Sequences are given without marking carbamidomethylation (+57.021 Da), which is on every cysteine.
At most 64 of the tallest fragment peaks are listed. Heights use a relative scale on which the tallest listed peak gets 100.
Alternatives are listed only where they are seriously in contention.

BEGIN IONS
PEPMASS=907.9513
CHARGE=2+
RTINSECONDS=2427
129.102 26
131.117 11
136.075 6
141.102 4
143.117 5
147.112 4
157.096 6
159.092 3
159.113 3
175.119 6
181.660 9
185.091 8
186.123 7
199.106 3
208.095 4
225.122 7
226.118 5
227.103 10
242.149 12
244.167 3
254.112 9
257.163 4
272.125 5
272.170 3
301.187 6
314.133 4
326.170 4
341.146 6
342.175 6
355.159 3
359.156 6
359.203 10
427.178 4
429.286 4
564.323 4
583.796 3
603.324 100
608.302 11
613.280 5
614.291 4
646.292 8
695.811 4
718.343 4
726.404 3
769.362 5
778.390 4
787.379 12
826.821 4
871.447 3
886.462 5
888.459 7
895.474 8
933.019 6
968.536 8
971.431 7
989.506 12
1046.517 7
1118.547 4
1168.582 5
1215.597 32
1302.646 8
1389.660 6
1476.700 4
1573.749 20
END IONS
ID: LQPSSSPETGLDPFPSR, very strong
Modifications: none | Elemental formula: C79H123N21O28 | Mass error: +1.9 ppm | Cleavages seen: 11 of 16 | Precursor neutral mass: 1813.888 Da
Identified fragments: 157.096 is int(PS-CO); 175.119 is y(1); 185.091 is int(PS); 199.106 is int(PE-CO); 225.122 is b(2)-NH3; 226.118 is int(QP); 227.103 is int(PE); 242.149 is b(2); 254.112 is int(PSS-H2O); 272.125 is int(PSS); 314.133 is int(SPE); 326.170 is int(LDP); 342.175 is y(3)-NH3; 359.156 is int(PSSS); 359.203 is y(3); 603.324 is y(5); 608.302 is y(11)++; 613.280 is int(PETGLD); 718.343 is y(6); 787.379 is y(15)++; 888.459 is y(8); 989.506 is y(9); 1118.547 is y(10); 1215.597 is y(11); 1389.660 is y(13); 1476.700 is y(14); 1573.749 is y(15)

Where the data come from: The material is from Mus musculus. Recorded for this sample: material: keratinocytes; genotype: Cre-inducible TurboID-MAP3K1 transgenic. Enzyme: trypsin. Instrument: Orbitrap Eclipse (fragmentation by HCD).